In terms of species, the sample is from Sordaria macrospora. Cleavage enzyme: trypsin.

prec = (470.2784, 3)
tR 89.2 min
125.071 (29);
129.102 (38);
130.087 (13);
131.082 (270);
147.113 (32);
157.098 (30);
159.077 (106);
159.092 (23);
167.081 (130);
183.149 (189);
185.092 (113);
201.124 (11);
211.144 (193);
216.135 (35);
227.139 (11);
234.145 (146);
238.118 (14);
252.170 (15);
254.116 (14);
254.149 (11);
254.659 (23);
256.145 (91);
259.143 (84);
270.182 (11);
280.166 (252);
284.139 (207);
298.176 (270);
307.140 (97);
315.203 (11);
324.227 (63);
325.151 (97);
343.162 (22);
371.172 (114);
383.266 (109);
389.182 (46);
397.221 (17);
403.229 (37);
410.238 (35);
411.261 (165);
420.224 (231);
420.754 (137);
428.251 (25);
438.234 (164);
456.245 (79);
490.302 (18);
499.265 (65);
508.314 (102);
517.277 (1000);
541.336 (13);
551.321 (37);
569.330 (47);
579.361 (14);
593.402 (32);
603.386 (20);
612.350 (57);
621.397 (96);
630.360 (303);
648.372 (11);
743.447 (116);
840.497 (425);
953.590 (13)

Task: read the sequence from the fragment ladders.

From precursor m/z 470.2784 and charge 3+, the neutral mass comes to 1407.813 Da.

y series (read from the C-terminus; start 19.018, water plus a proton):
y1 147.113: +128.095 = K
y2 234.145: +87.032 = S
y3 420.224: +186.079 = W
y4 517.277: +97.053 = P
y5 630.360: +113.083 = L/I
y6 743.447: +113.087 = L/I
y7 840.497: +97.050 = P
y8 953.590: +113.093 = L/I
Step from the last y ion to MH+: 455.23 = a gap, left open

Reading the b ions from the N-terminus, with a proton (1.007) as the start:
b2 159.077: +158.070 = maybe A + S, or G + T; order not shown
b4 343.162: +184.085 = maybe P + S; order not shown
b5 456.245: +113.083 = L/I
b6 569.330: +113.085 = L/I

So far the sequence reads (158.070 Da)(184.085 Da)LLPLLPWSK, with masses in place of the unread parts. Leu and Ile weigh the same, so both are written L.

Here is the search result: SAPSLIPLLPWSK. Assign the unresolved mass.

- SA: calculated 158.069, observed 158.070
- PS: calculated 184.085, observed 184.085
Whole peptide: calculated 1407.813 Da, measured 1407.813.

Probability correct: 0.99
Ion assignments:
129.102,y1-H2O
130.087,y1-NH3
131.082,a2
147.113,y1
157.098,int. PS-CO
159.077,b2
159.092,immonium W
167.081,int. PS-H2O
183.149,int. IP-CO
185.092,int. PS
201.124,int. SL
211.144,int. IP
216.135,y2-H2O
234.145,y2
238.118,b3-H2O
256.145,int. PW-CO
259.143,y4++
280.166,int. PSL-H2O
284.139,int. PW
298.176,int. PSL
324.227,int. LIP
325.151,b4-H2O
343.162,b4
371.172,int. PWS
411.261,int. PSLI
420.224,y3
420.754,y7++
428.251,a5
438.234,b5-H2O
456.245,b5
499.265,y4-H2O
508.314,int. PSLIP
517.277,y4
541.336,a6
551.321,b6-H2O
569.330,b6
612.350,y5-H2O
621.397,int. PSLIPL
630.360,y5
648.372,b7-H2O
743.447,y6
840.497,y7
953.590,y8